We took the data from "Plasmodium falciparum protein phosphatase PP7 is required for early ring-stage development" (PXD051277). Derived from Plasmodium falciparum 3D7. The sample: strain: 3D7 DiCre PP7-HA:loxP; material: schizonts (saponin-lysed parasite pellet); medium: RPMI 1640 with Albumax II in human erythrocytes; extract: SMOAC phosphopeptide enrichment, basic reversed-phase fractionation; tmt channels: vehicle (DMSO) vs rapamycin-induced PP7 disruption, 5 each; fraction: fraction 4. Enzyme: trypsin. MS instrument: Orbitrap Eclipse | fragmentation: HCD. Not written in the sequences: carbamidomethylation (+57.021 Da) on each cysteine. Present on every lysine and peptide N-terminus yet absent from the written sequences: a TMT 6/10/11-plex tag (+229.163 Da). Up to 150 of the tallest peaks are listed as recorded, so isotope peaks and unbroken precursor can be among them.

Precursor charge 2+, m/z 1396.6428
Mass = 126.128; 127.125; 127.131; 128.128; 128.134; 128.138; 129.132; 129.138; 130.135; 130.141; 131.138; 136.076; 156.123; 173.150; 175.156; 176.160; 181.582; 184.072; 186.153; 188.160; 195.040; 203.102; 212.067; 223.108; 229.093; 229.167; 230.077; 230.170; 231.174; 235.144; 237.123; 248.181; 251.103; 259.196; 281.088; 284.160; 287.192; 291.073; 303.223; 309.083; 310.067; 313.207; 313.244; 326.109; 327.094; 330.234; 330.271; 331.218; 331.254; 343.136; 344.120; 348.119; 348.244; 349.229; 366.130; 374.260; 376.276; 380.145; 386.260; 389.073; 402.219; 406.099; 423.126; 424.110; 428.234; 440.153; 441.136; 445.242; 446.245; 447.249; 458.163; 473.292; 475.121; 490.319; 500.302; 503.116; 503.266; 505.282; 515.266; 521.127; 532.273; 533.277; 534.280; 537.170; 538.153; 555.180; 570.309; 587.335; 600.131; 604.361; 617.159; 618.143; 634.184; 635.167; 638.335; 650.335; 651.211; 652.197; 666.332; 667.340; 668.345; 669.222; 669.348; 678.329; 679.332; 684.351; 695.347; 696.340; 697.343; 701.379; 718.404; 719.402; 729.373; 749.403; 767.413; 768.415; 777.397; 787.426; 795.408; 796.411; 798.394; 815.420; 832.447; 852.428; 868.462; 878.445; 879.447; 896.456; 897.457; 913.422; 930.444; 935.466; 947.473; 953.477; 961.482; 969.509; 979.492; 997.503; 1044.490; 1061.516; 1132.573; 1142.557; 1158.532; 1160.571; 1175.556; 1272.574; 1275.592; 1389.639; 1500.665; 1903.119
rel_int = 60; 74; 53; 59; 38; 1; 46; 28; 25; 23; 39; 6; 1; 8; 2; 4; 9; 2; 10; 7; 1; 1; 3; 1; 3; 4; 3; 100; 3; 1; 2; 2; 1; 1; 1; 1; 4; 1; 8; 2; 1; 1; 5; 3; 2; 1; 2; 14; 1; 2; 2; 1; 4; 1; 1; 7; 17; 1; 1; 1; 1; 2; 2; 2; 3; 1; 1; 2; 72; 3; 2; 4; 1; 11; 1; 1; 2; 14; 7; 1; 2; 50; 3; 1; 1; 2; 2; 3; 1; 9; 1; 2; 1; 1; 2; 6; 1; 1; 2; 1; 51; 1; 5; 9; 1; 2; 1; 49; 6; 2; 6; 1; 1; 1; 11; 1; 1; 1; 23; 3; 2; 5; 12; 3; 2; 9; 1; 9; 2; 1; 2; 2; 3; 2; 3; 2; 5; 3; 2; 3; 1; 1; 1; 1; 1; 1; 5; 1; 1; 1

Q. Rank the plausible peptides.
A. TDSYVTTYDNNNNNDNNNNK
Confidence in the match: confident

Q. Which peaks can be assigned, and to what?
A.
- 126.128: reporter ion
- 127.125: reporter ion
- 127.131: reporter ion
- 128.128: reporter ion
- 128.134: reporter ion
- 128.138: reporter ion
- 129.132: reporter ion
- 129.138: reporter ion
- 130.135: reporter ion
- 130.141: reporter ion
- 131.138: reporter ion
- 136.076: Y immonium
- 203.102: int. TT
- 223.108: int. SY-CO
- 229.093: int. NN
- 230.077: int. DN
- 230.170: tag ion
- 231.174: tag ion iso1
- 251.103: int. SY
- 303.223: a1
- 331.218: b1
- 343.136: int. NNN
- 344.120: int. DNN
- 348.119: int. DSY-H2O
- 366.130: int. DSY
- 376.276: y1
- 380.145: int. TYD
- 428.234: b2-H2O
- 446.245: b2
- 447.249: b2 iso1
- 458.163: int. DNNN
- 473.292: y2-NH3
- 490.319: y2
- 505.282: a3
- 515.266: b3-H2O
- 533.277: b3
- 534.280: b3 iso1
- 587.335: y3-NH3
- 604.361: y3
- 668.345: a4
- 669.348: a4 iso1
- 678.329: b4-H2O
- 679.332: b4-H2O iso1
- 696.340: b4
- 697.343: b4 iso1
- 701.379: y4-NH3
- 718.404: y4
- 719.402: y4 iso1
- 767.413: a5
- 768.415: a5 iso1
- 777.397: b5-H2O
- 795.408: b5
- 796.411: b5 iso1
- 815.420: y5-NH3
- 832.447: y5
- 868.462: a6
- 878.445: b6-H2O
- 879.447: b6-H2O iso1
- 896.456: b6
- 897.457: b6 iso1
- 930.444: y6-NH3
- 947.473: y6
- 969.509: a7
- 979.492: b7-H2O
- 997.503: b7
- 1044.490: y7-NH3
- 1061.516: y7
- 1132.573: a8
- 1142.557: b8-H2O
- 1158.532: y8-NH3
- 1160.571: b8
- 1175.556: y8
- 1272.574: y9-NH3
- 1275.592: b9
- 1389.639: b10
- 1500.665: y11-NH3

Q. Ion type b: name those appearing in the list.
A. b1, b2, b3, b4, b5, b6, b7, b8, b9 and b10.

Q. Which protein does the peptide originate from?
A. PIPK domain-containing protein (PF3D7_1412400, Q8ILX0), residues 1752 to 1771.

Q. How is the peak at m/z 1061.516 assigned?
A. m/z 1061.516 is labelled y7, which refers to the last 7 residues (NDNNNNK), charge 1+.